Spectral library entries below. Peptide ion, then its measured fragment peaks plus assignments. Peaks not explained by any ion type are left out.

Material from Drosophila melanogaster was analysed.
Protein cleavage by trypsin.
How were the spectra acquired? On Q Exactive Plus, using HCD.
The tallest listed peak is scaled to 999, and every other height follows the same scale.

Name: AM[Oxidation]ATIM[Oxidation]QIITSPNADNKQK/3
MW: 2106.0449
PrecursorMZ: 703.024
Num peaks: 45
147.113 275 y1
155.082 213 b2-64
197.129 194 internal TI-18
212.103 84 internal PN
215.139 265 internal TI
219.080 665 b2
242.150 86 internal QI
276.101 150 internal M[Oxidation]Q
290.117 202 b3
373.153 141 b4-18
389.186 252 internal IM[Oxidation]Q
391.165 82 b4
457.739 530 y8^2+
486.239 132 b5-18
501.254 180 y9^2+
502.269 115 internal IM[Oxidation]QI
504.249 84 b5
517.310 191 y4
551.780 143 y10^2+
614.329 99 y5-18
632.337 115 y5
640.306 76 internal PNADNK
651.287 128 b6
664.862 73 y12^2+
681.690 92 precursor-64^3+
715.346 200 b7-64
720.380 75 y13-17^2+
728.892 87 y13^2+
761.335 78 b7-18
770.412 104 y14-64^2+
779.341 325 b7
802.410 318 y14^2+
828.424 122 b8-64
858.954 179 y15^2+
874.416 84 b8-18
892.426 211 b8
897.446 113 y8-17
909.478 287 y16^2+
912.995 279 y17-64^2+
914.469 916 y8
944.994 688 y17^2+
1001.501 512 y9
1102.550 999 y10
1215.634 702 y11
1328.718 109 y12
Chance of being right: 0.99

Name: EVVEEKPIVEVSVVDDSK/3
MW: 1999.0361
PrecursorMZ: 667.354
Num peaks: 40
147.113 109 y1
159.113 123 internal VS-28
187.108 85 internal VS
201.124 898 a2
211.108 180 b2-18
229.119 649 b2
234.145 283 y2
240.135 184 internal EK-18
258.145 67 internal EK
310.177 133 b3-18
310.213 67 internal PIV
328.187 103 b3
349.171 129 y3
358.161 107 internal VEE
438.308 81 internal KPIV
439.219 150 b4-18
439.254 73 internal PIVE
464.199 246 y4
563.267 653 y5
568.262 52 b5-18
643.846 59 y12^2+
660.859 45 b12-18^2+
662.336 415 y6
707.892 123 y13^2+
749.368 999 y7
763.412 55 y14-18^2+
827.931 115 y15-18^2+
836.938 113 y15^2+
848.436 387 y8
886.471 411 y16^2+
906.491 276 b8-18
924.505 145 b8
959.471 54 y9-18
977.479 303 y9
1005.563 116 b9-18
1023.569 77 b9
1076.548 100 y10
1134.608 200 b10-18
1152.617 141 b10
1286.684 427 y12
Chance of being right: 0.99